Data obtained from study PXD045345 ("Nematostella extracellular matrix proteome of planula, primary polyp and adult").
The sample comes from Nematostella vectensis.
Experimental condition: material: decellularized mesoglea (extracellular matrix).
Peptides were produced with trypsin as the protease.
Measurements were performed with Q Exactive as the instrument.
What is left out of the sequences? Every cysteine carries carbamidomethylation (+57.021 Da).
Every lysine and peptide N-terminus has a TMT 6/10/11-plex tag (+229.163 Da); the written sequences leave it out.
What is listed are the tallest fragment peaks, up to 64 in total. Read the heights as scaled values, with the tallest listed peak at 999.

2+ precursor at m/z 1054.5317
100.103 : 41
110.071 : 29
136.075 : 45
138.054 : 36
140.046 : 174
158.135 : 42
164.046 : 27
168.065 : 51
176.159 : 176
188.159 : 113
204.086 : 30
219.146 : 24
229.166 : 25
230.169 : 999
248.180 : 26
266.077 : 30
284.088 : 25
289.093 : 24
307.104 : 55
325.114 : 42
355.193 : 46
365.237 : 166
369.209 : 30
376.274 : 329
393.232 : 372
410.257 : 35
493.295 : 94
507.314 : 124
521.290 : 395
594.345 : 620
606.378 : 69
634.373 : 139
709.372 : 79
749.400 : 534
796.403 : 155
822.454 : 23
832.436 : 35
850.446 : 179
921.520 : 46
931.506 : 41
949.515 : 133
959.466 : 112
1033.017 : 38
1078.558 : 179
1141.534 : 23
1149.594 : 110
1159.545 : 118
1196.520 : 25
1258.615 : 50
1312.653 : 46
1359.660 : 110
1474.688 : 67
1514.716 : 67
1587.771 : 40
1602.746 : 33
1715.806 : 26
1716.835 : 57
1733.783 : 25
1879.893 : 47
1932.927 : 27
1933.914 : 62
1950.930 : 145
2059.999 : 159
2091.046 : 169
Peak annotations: 376.274 = y1 +K | 507.314 = y2 +M | 594.345 = y3 +S | 709.372 = y4 +D | 796.403 = y5 +S | 959.466 = y6 +Y | 1159.545 = y8 +EA | 1258.615 = y9 +V | 1359.660 = y10 +T | 1474.688 = y11 +D | 1587.771 = y12 +L | 393.232 = b1 +Y | 521.290 = b2 +Q | 634.373 = b3 +L | 749.400 = b4 +D | 850.446 = b5 +T | 949.515 = b6 +V | 1078.558 = b7 +E | 1149.594 = b8 +A | 1312.653 = b9 +Y | 1514.716 = b11 +SD | 1141.534 = y8-H2O | 832.436 = b5-H2O | 931.506 = b6-H2O | 365.237 = a1 | 493.295 = a2 | 606.378 = a3 | 822.454 = a5 | 921.520 = a6 | 136.075 = Imm-Y | 230.169 = cleaved tag
Match: YQLDTVEAYSDSMK, almost certain
Modified residues: only the fixed ones; Molecular formula: C87[13C]8H148N18[15N]2O31S; Error: -2.9 ppm; Share of listed intensity explained: 74%; Bonds covered: 13 of 13; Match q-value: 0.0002; Species: Nematostella vectensis; Precursor neutral mass: 2107.049 Da